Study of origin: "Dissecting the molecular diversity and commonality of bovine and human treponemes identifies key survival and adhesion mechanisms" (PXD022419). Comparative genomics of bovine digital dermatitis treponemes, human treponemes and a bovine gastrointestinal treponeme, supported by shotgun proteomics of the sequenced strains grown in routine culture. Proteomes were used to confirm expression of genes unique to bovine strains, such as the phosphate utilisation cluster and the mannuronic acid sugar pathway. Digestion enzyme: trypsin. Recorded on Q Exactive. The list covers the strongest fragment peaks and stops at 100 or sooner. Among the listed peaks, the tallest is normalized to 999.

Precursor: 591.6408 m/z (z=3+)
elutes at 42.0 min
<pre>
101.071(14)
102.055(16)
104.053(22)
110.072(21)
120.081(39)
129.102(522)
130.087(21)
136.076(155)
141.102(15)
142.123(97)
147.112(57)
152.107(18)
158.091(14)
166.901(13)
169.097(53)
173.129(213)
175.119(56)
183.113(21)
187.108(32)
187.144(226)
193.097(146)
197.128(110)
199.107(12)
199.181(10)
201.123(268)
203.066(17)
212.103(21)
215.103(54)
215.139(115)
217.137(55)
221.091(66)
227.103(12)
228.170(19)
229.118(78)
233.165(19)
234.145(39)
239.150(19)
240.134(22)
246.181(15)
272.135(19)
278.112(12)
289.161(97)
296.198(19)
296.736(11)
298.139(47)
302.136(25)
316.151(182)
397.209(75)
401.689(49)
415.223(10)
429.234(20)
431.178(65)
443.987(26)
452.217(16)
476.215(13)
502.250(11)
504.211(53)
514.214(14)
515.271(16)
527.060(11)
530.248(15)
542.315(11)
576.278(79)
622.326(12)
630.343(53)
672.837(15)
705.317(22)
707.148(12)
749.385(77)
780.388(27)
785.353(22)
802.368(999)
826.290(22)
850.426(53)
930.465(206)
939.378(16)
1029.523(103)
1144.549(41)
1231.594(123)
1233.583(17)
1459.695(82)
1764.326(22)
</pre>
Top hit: ITVDISDVKPESAENR
P(correct): 0.99
Error: +3.0 ppm
Intensity explained: 63%
Bonds covered: 12 of 15
Protein: OmpA family protein (FUT82_03865, A0AAE6IS73)
Location: 62-77
Measured neutral mass: 1771.901 Da
Residues whose order the peaks leave open: I1-T2, S12-E14
What each peak is:
* 175.119 = y1
* 289.161 = y2
* 576.278 = y5
* 705.317 = y6
* 802.368 = y7
* 401.689 = y7(2+)
* 930.465 = y8
* 1029.523 = y9
* 515.271 = y9(2+)
* 1144.549 = y10
* 1231.594 = y11
* 672.837 = y12(2+)
* 1459.695 = y13
* 215.139 = b2
* 429.234 = b4
* 542.315 = b5
* 158.091 = y1-NH3
* 272.135 = y2-NH3
* 785.353 = y7-NH3
* 197.128 = b2-H2O
* 296.198 = b3-H2O
* 187.144 = a2
* 173.129 = internal TV-CO
* 183.113 = internal TV-H2O
* 187.108 = internal VD-CO
* 199.107 = internal PE-CO
* 201.123 = internal TV
* 203.066 = internal SD
* 215.103 = internal VD
* 227.103 = internal PE
* 228.170 = internal VK
* 229.118 = internal DI
* 298.139 = internal TVD-H2O
* 302.136 = internal SDV
* 316.151 = internal TVD
* 431.178 = internal DISD
* 514.214 = internal PESAE
* 102.055 = E immonium